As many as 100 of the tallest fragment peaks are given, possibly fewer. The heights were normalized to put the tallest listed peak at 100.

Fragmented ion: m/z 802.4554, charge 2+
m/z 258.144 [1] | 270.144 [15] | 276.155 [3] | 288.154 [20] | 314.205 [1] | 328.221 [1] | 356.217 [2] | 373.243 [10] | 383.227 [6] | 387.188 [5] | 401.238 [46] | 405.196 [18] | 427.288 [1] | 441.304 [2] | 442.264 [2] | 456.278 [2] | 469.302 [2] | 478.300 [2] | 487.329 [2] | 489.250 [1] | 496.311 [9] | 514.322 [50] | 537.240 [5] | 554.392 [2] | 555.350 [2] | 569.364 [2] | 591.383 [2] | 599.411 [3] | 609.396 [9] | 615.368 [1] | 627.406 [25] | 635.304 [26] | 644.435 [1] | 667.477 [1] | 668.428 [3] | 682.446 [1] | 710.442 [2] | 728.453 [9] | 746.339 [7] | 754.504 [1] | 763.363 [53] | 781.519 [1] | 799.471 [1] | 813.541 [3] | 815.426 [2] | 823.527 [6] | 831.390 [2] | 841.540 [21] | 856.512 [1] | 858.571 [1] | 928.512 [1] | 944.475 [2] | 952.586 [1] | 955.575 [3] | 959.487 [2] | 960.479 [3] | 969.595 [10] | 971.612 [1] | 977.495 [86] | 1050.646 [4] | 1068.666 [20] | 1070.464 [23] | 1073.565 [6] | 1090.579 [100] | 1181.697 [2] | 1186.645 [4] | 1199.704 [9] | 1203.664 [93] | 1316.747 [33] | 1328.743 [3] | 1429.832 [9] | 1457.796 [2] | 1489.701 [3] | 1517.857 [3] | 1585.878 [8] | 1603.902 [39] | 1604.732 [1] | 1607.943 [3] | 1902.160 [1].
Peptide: SSLIILK(hib)QVMEEK
P(correct): 0.90
Calculated mass: 1602.8902 Da
Precursor mass error: +3.7 ppm
Matched intensity: 88%
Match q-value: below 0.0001
Protein: Proteasome subunit alpha type-5 (Psma5, Q9Z2U1)
Order not fixed by the main ion series: none
Peak identities: 276.16 (y2); 405.20 (y3); 635.30 (y5); 763.36 (y6); 977.50 (y7); 489.25 (y7 2+); 1090.58 (y8); 1203.66 (y9); 1316.75 (y10); 1429.83 (y11); 288.15 (b3); 401.24 (b4); 514.32 (b5); 627.41 (b6); 841.54 (b7); 969.60 (b8); 1068.67 (b9); 1199.70 (b10); 1328.74 (b11); 1457.80 (b12); 258.14 (y2-H2O); 387.19 (y3-H2O); 746.34 (y6-NH3); 959.49 (y7-H2O); 1186.65 (y9-NH3); 270.14 (b3-H2O); 383.23 (b4-H2O); 496.31 (b5-H2O); 609.40 (b6-H2O); 823.53 (b7-H2O); 1050.65 (b9-H2O); 1181.70 (b10-H2O); 373.24 (a4); 599.41 (a6); 813.54 (a7); 1603.90 (p); 314.21 (internal-SLI); 328.22 (internal-LK(hib)); 427.29 (internal-SLII); 441.30 (internal-ILK(hib)); 442.26 (internal-K(hib)QV); 456.28 (internal-LK(hib)Q); 554.39 (internal-IILK(hib)); 555.35 (internal-LK(hib)QV); 569.36 (internal-ILK(hib)Q)

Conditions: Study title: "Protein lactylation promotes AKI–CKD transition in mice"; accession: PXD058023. Taxonomy: Mus musculus. The proteins were cleaved with trypsin. Spectra from timsTOF Pro. Where isotope peaks gave a fragment's charge, it was converted to its singly charged m/z.